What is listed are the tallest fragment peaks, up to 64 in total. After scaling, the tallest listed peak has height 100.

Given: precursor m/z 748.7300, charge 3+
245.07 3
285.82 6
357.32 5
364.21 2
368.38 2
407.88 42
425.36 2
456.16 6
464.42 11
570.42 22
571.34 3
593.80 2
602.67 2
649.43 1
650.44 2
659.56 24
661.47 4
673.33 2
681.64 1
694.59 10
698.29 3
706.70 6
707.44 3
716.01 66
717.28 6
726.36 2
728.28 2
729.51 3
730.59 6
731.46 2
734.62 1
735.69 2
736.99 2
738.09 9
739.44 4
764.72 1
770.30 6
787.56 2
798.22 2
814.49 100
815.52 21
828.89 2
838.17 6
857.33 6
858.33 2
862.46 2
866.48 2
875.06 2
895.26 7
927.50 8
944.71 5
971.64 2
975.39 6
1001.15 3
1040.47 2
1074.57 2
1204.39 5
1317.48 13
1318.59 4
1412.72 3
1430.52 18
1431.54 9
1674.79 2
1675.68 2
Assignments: 717.28 is y6, 814.49 is y7 +P, 407.88 is y7++, 927.50 is y8 +L, 464.42 is y8++, 1040.47 is y9 +I, 694.59 is y12++ +PSY, 738.09 is y13++ +S, 787.56 is y14++ +V, 895.26 is y17++ +GGT, 944.71 is y18++ +V, 1001.15 is y19++ +I, 357.32 is b3 +NEI, 770.30 is b8, 857.33 is b9 +S, 1204.39 is b12 +PSY, 1317.48 is b13 +I, 659.56 is b13++, 1430.52 is b14 +L, 716.01 is b14++, 971.64 is b19++, 650.44 is b13-H2O++, 1412.72 is b14-H2O, 706.70 is b14-H2O++, 570.42 is y5 or b6, 815.52 is y7 isotope, 858.33 is b9 isotope, 1318.59 is b13 isotope, 1431.54 is b14 isotope
Suggested sequence: NEIVGGTVSPSYILPM(+15.99)PGLQR, 0.99
Modifications: oxidation on M16
Formula: C99H162N26O31S
Monoisotopic mass: 2243.1620 Da
Precursor error: +2.7 ppm
Explained intensity: 81%
Bonds covered: 11 of 20
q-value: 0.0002
Measured neutral mass: 2243.168 Da

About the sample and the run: The study covers Bathymodiolus thermophilus and Bathymodiolus azoricus. Sample details: material: gill tissue. The proteins were cleaved with trypsin. Fragment masses are of low resolution, good to about 0.5 m/z.